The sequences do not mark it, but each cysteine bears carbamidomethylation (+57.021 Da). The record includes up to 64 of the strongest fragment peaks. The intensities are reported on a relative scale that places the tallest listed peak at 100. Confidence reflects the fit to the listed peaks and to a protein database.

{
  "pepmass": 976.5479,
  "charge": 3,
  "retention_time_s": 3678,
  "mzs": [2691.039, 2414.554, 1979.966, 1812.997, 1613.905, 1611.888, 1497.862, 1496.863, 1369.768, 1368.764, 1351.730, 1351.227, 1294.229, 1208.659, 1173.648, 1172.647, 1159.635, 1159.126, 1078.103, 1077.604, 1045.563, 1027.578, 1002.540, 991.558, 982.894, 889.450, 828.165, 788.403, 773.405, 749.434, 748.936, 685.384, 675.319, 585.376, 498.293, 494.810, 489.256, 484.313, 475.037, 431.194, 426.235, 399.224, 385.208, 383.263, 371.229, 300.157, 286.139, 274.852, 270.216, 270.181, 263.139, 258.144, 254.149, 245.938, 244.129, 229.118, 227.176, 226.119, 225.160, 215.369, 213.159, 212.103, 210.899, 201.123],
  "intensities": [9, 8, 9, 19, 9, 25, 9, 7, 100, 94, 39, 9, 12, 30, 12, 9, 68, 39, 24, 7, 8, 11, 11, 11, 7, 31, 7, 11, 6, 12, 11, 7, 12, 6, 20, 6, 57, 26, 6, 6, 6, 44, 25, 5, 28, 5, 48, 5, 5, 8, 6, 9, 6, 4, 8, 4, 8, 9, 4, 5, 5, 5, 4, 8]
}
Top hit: ILDGLVYTAGITVDKPVGLLTLADWQR
Probability: 99%
Modified residues: none; Intensity explained: 78%; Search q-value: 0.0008; Protein: 3-oxoacyl-[acyl-carrier-protein] reductase (3-ketoacyl-acyl carrier protein reductase) (COPRO5265_0255, B5Y776); Location: 61-87; Measured neutral mass: 2926.622 Da; Residues whose order the peaks leave open: D3-G4, T8-A9, G10-V13, P16-V17, A23-D24, W25-R27
Assigned peaks:
int TV	201.123
int LV	213.159
b2	227.176
int LD	229.118
int DK	244.129
int PVG	254.149
int VY	263.139
int GLV	270.181
int LDG	286.139
int LAD	300.157
a4	371.229
int VGLL	383.263
int DGLV	385.208
b4	399.224
y3	489.256
y5	675.319
y13 2+	748.936
y13 2+ iso1	749.434
y6	788.403
y7	889.450
y18 2+	991.558
y8	1002.540
y20 2+	1077.604
y21 2+	1159.126
y21 2+ iso1	1159.635
y10	1172.647
y10 iso1	1173.648
y22 2+	1208.659
y25 2+	1351.227
y12-NH3	1351.730
y12	1368.764
y12 iso1	1369.768
y13	1496.863
y13 iso1	1497.862
y14	1611.888
b18	1812.997

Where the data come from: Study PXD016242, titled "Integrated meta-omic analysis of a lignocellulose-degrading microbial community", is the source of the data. Sample conditions: organism: SEM1b microbial consortium (Ruminiclostridium thermocellum, Coprothermobacter proteolyticus, Methanothermobacter thermautotrophicus and others); material: cells from culture; medium: spruce cellulose medium; time: 13 h. The proteins were cleaved with trypsin. Note that the data were acquired on Q Exactive with HCD fragmentation.